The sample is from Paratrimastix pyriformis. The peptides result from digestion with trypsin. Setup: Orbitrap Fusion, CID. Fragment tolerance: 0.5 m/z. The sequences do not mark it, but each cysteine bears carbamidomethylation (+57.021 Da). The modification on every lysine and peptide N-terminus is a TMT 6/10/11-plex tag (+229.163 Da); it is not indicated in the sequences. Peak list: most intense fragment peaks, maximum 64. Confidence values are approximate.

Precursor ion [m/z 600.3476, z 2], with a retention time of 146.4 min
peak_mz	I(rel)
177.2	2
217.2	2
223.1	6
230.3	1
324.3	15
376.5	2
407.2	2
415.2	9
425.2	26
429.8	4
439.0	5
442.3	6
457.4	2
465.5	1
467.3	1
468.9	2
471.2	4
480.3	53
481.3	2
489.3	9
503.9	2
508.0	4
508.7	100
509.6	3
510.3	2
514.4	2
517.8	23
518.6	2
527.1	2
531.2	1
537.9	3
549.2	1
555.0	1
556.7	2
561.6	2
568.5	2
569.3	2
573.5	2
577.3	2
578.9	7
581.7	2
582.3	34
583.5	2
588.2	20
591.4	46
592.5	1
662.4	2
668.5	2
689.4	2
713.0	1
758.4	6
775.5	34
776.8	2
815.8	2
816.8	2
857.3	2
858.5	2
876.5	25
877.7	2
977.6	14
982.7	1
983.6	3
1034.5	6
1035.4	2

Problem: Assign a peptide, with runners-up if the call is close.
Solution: IVYGITTGF - 0.99

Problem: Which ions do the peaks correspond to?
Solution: y2+ at 223.1; y3+ at 324.3; y4+ at 425.2; y7+ at 758.4; b2+ at 442.3; b5+ at 775.5; b6+ at 876.5; b7+ at 977.6; b8+ at 1034.5; y4-H2O+ at 407.2; y6-H2O+ at 577.3; precursor-H2O++ at 591.4; b6+ 13C at 877.7; b8+ 13C at 1035.4

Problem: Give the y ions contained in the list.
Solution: y2, y3, y4 and y7.

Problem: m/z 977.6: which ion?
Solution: Ion b7+ is the peak at m/z 977.6: the first 7 residues (IVYGITT), charge 1+.